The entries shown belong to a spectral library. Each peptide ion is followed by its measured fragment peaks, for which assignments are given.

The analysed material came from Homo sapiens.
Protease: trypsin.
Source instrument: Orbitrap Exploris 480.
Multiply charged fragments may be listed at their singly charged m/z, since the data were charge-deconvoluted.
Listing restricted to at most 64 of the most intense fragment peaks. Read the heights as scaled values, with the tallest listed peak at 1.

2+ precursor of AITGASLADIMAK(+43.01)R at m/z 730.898
157.134|0.61 <a2>;159.078|0.13 <internal TG>;175.120|0.18 <y1>;185.129|0.37 <b2>;187.109|0.07
230.115|0.16 <internal TGA>;244.094|0.19;286.178|0.14 <b3>;299.136|0.08;301.152|0.22
317.147|0.09 <internal TGAS>;325.189|0.12 <b4-H2O>;343.200|0.09 <b4>;346.222|0.07 <y2>;357.178|0.11
386.242|0.12 <a5>;388.183|0.05;394.210|0.05;396.227|0.06 <b5-H2O>;412.221|0.13
414.237|0.14 <b5>;417.259|0.16 <y3>;430.233|0.07;465.246|0.05;483.259|0.21 <b6-H2O>
486.269|0.07;501.269|0.14 <b6>;507.295|0.08;548.300|0.30 <y4>;554.293|0.06
596.344|0.10 <b7-H2O>;600.314|0.05;614.359|0.07 <b7>;638.839|0.06 <y12^2>;661.386|0.26 <y5>
685.390|0.06 <b8>;733.406|0.18;759.384|0.12 <y6-NH3>;776.412|0.53 <y6>;800.417|0.07 <b9>
804.444|0.36;830.425|0.25 <y7-NH3>;847.450|1.00 <y7>;917.530|0.18;936.451|0.10
943.510|0.10 <y8-NH3>;960.535|0.43 <y8>;1004.561|0.36;1030.540|0.23 <y9-NH3>;1047.567|0.77 <y9>
1075.597|0.10;1118.604|0.19 <y10>;1132.620|0.21;1158.601|0.13 <y11-NH3>;1175.626|0.41 <y11>
1215.628|0.16;1233.669|0.36;1259.649|0.21 <y12-NH3>;1276.674|0.47 <y12>;1399.782|0.06
1417.799|0.09;1424.752|0.07;1442.785|0.10;1674.848|0.05
Confidence: 90%

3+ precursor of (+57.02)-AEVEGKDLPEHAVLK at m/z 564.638
160.044|0.05;166.062|0.07;169.135|0.05;175.120|0.06;178.054|1.00
185.093|0.07;185.165|0.06;186.125|0.09;197.130|0.06;199.109|0.06
199.182|0.31;201.124|0.07;210.026|0.06;213.088|0.09;227.177|0.11
230.115|0.36 <a2>;258.110|0.33 <b2>;260.042|0.09;260.198|0.14 <y2>;357.177|0.06 <b3>
443.222|0.17;452.228|0.08;470.265|0.06;500.282|0.07;508.770|0.07
525.943|0.06;556.489|0.06;567.369|0.09 <y5>;588.303|0.05;647.336|0.11
665.842|0.07;684.849|0.09;686.389|0.08;753.399|0.10;757.361|0.09
773.419|0.07 <y14-H2O^2>;775.386|0.19;782.420|0.27 <y14^2>;786.369|0.11 <b7>;793.462|0.57 <y7>
882.442|0.06;885.438|0.10;886.419|0.18;903.447|0.37;906.547|0.10 <y8>
915.485|0.10;942.543|0.08;969.477|0.08;1016.525|0.10;1021.574|0.10 <y9>
1076.543|0.06;1109.571|0.27;1206.695|0.21 <y11>;1220.617|0.19;1288.658|0.05
1317.720|0.15 <y12-H2O>;1335.734|0.27 <y12>;1434.803|0.71 <y13>;1466.755|0.15;1564.802|0.06
1564.822|0.24;1584.893|0.09;1646.881|0.23;1691.896|0.25 <precursor>
Confidence: 85%